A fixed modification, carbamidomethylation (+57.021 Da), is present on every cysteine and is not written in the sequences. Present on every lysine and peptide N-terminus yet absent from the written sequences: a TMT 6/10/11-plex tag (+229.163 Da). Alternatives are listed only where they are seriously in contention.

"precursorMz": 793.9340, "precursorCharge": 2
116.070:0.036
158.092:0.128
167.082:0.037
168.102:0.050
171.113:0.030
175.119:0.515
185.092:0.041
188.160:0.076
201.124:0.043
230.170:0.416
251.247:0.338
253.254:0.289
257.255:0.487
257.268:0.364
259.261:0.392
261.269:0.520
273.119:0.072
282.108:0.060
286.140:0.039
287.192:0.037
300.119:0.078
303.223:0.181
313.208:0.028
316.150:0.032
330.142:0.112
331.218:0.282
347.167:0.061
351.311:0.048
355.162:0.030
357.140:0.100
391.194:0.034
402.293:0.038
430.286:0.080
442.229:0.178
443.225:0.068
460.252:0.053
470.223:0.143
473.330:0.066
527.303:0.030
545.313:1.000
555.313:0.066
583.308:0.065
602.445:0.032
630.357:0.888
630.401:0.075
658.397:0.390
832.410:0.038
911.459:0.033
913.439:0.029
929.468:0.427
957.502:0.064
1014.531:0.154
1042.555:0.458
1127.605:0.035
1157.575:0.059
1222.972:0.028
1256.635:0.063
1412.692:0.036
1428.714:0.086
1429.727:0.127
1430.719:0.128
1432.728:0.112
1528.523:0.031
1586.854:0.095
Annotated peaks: 175.12 y1 | 347.17 y3 | 460.25 y4 | 630.36 y6 | 832.41 y8 | 929.47 y9 | 1042.56 y10 | 1157.58 y11 | 331.22 b1 | 430.29 b2 | 545.31 b3 | 658.40 b4 | 957.50 b7 | 1014.53 b8 | 1127.61 b9 | 158.09 y1-NH3 | 273.12 y2-NH3 | 330.14 y3-NH3 | 443.23 y4-NH3 | 911.46 y9-H2O | 527.30 b3-H2O | 303.22 a1 | 402.29 a2 | 630.40 a4 | 1586.85 parent | 167.08 int PS-H2O | 171.11 int GL | 185.09 int PS | 282.11 int PSD-H2O | 286.14 int DGL | 300.12 int PSD | 357.14 int PSDG | 470.22 int PSDGL | 583.31 int PSDGLL | 230.17 cleaved tag
Top hit: TVDIPSDGLLGDR, high
Mods: only the fixed ones
Elemental formula: C65[13C]4H116N17[15N]O24
Calculated mass: 1585.8514 Da
Error: +1.3 ppm
Intensity explained: 63%
Protein's organism: Mytilus galloprovincialis
Precursor neutral mass: 1585.853 Da

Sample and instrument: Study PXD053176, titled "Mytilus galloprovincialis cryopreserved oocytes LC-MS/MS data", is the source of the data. The analysed material came from Mytilus galloprovincialis. Experimental condition: material: oocytes; multiplexed conditions: seawater control, DMSO 1.5 M, ethylene glycol 1.5 M, each cryoprotectant with flash freezing or monitored slow freezing; fraction: 3. Digestion enzyme: trypsin. Source instrument: LTQ Orbitrap Elite.